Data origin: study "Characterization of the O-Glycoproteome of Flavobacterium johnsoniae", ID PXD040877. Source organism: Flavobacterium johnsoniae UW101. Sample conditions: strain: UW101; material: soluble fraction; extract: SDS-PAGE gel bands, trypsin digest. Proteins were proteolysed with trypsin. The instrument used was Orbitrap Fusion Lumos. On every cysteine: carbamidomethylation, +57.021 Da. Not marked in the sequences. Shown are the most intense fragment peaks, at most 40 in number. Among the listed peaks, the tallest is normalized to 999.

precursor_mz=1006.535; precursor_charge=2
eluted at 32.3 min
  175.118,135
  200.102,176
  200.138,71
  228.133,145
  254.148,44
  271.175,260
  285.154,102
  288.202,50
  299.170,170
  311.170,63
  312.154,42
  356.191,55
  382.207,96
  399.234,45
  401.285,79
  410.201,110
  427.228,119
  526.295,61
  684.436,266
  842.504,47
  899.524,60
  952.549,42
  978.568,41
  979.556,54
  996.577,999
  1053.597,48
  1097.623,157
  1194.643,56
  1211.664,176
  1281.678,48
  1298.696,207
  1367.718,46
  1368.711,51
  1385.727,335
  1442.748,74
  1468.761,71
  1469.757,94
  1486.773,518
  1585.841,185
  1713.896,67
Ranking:
1. AAGVQVTSSNTPGGTPSVIIR, confident, 99%
Formula: C85H146N26O30; Theoretical neutral mass: 2011.0698 Da; Share of listed intensity explained: 93%; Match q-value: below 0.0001; Observed mass: 2011.055 Da; Order taken from the database: A1-G3, G14-T15, P16-V18
Fragment annotation:
y1: 175.118
b3: 200.102
internal VQ-CO: 200.138
internal VQ: 228.133
y2-NH3: 271.175
internal GVQ: 285.154
y2: 288.202
b4: 299.170
internal AGVQ: 356.191
a5: 399.234
y3: 401.285
b5-NH3: 410.201
b5: 427.228
b6: 526.295
y6: 684.436
y8: 842.504
y9: 899.524
y10-H2O: 978.568
y10-NH3: 979.556
y10: 996.577
y11: 1097.623
y12-NH3: 1194.643
y12: 1211.664
y13-NH3: 1281.678
y13: 1298.696
y14-H2O: 1367.718
y14-NH3: 1368.711
y14: 1385.727
y15-H2O: 1468.761
y15-NH3: 1469.757
y15: 1486.773
y16: 1585.841
y17: 1713.896